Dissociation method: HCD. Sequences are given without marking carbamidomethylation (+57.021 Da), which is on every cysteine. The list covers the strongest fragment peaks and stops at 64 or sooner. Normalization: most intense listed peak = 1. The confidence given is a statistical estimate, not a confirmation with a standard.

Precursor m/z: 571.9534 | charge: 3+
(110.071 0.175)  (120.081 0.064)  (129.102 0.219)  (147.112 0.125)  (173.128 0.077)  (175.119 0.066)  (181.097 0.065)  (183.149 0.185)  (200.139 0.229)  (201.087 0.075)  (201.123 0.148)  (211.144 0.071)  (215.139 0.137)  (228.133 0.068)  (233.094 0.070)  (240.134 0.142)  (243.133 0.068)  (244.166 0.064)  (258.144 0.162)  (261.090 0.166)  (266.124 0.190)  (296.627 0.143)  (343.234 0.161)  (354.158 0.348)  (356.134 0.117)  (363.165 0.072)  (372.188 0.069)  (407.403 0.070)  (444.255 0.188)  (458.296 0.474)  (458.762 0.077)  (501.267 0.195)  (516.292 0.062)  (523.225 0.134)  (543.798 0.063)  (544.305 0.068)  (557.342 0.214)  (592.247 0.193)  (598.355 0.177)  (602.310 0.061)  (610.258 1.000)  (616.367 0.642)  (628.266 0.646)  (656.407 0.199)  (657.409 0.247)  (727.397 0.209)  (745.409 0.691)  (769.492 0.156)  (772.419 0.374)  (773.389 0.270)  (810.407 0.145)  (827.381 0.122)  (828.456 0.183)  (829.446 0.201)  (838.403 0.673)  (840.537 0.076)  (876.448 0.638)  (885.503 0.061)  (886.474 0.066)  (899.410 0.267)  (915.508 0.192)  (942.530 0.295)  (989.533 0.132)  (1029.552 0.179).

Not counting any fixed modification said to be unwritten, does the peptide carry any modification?
No reportable modification.

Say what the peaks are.
147.112 y1 +K | 458.296 y4 +PTI | 616.367 y6 +GT | 745.409 y7 +E | 876.448 y8 +M | 989.533 y9 +L | 543.798 y10²⁺ +P | 266.124 b2 +HQ | 628.266 b6 | 363.165 b7²⁺ +P | 838.403 b8 +L | 129.102 y1-H2O | 343.234 y3-H2O | 598.355 y6-H2O | 727.397 y7-H2O | 523.225 b5-H2O | 610.258 b6-H2O | 354.158 b7-H2O²⁺ | 810.407 a8 | 183.149 int. PL-CO | 211.144 int. PL | 215.139 int. TI | 233.094 int. ME-CO | 261.090 int. ME | 110.071 immonium H | 544.305 y10²⁺ isotope

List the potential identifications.
HQSSTSPLMEGTPTIK, probability 99%

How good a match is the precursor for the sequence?
Against the calculated m/z of 571.9541, the error is -1.1 ppm.

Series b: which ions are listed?
b2, b6, b7 and b8.

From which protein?
Vam6/Vps39-like protein (VPS39, Q96JC1), residues 436 to 451.

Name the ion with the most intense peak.
The peak at m/z 610.258 comes from b6-H2O, that is, the first 6 residues (HQSSTS), charge 1+ after loss of water.